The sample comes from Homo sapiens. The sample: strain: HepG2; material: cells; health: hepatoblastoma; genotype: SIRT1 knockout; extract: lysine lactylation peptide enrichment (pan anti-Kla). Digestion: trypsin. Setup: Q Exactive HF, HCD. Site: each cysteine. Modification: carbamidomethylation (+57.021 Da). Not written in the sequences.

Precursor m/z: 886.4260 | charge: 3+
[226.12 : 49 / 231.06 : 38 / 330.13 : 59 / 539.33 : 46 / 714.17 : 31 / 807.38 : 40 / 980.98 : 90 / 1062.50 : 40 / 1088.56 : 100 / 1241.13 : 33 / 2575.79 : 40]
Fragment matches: 807.38 = y6, 1088.56 = y9, 980.98 = y16^2, 1062.50 = y17^2, 231.06 = b2, 330.13 = b3, 226.12 = int(PQ)
Putative peptide: DDVFGYPQQFEDKPALSK[Lactyl]TEDR
Confidence in the match: 0.35
Precursor neutral mass: 2656.256 Da